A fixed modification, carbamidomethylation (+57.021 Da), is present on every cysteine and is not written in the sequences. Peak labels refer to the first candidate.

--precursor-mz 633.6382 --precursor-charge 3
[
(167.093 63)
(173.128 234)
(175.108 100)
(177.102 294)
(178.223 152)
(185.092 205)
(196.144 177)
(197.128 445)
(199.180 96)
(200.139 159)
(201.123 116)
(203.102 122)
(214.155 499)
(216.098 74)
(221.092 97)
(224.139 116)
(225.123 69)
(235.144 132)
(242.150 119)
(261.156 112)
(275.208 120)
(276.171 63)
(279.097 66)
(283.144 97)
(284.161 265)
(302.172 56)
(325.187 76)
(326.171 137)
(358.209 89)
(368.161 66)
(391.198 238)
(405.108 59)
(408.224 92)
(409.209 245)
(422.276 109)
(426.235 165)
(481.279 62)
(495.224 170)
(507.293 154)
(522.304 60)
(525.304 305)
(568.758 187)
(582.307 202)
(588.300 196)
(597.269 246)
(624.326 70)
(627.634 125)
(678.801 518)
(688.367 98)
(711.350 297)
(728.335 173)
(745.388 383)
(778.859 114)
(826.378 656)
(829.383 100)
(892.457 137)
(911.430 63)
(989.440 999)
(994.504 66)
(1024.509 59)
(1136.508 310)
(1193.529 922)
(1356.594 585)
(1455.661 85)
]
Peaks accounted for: y7 989.440, y9 1193.529, y6 826.378, y10 1356.594, y10(2+) 678.801, a2 214.155, b7-H2O 745.388, y8 1136.508, b5-H2O 525.304, y5 711.350, TTV-H2O internal 284.161, y9(2+) 597.269, TV-CO internal 173.128, TT-H2O internal 185.092, y4 582.307, y8(2+) 568.758, y11(2+) 728.335, y7(2+) 495.224, b4-H2O 426.235, b8-H2O 892.457, b3-NH3 326.171, precursor-H2O(3+) 627.634, TT internal 203.102, y2 275.208, b2 242.150, TV internal 201.123, b2-H2O 224.139, y12(2+) 778.859, y3 422.276, TT-CO internal 175.108, y13(2+) 829.383, b6-H2O 688.367, YG internal 221.092, y4-NH3(2+) 283.144, y11 1455.661, b3-H2O 325.187, b2-NH3 225.123, YD internal 279.097, YGF internal 368.161, FK internal 276.171, DEC internal 405.108, TTV internal 302.172
Sequence: QITTVYGFYDECFKK
Est. probability: 99%
Next best: none close
PTMs: only the fixed ones
Formula: C88H127N19O26S
Theoretical neutral mass: 1897.8920 Da
Cleavages seen: 12 of 14
Neutral mass: 1897.893 Da
Stretches of unproven order: Q1-I2

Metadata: The sample was taken from Plasmodium berghei anka. Sample details: strain: ANKA; extract: anti-HA co-immunoprecipitation.